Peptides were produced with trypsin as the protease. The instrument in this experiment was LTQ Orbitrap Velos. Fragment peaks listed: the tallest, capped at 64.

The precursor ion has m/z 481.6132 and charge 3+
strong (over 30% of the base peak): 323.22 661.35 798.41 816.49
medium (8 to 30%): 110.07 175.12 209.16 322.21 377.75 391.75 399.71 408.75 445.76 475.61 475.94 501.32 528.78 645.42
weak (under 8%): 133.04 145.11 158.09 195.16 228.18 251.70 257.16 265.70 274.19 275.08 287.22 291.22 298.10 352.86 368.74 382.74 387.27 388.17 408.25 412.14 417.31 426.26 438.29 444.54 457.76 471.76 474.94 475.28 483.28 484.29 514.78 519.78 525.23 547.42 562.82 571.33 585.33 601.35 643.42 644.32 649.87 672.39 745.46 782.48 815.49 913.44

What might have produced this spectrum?
1) (+144.10)-K(+144.10)LDHC(+57.02)NIVR | 99%

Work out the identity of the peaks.
110.07 (Imm-H); 133.04 (Imm-C(cam)); 145.11 (cleaved tag); 158.09 (y1-NH3); 175.12 (y1); 209.16 (b1²⁺); 257.16 (y2-NH3); 265.70 (b2²⁺); 274.19 (y2); 275.08 (internal C(+57.02)N); 298.10 (internal HC(+57.02)); 323.22 (b3²⁺); 382.74 (b4-H2O²⁺); 387.27 (y3); 388.17 (internal C(+57.02)NI); 391.75 (b4²⁺); 399.71 (y6²⁺); 412.14 (internal HC(+57.02)N); 417.31 (b1); 471.76 (b5²⁺); 475.61 (precursor-H2O³⁺); 475.94 (precursor-NH3³⁺); 484.29 (y4-NH3); 501.32 (y4); 519.78 (b6-H2O²⁺); 525.23 (internal HC(+57.02)NI); 528.78 (b6²⁺); 585.33 (b7²⁺); 644.32 (y5-NH3); 645.42 (b3); 661.35 (y5); 798.41 (y6); 913.44 (y7)

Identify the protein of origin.
Glycogen synthase kinase-3 beta (GSK3B, P49841), residues 103 to 111 (not unique: other genes encoding it, 1).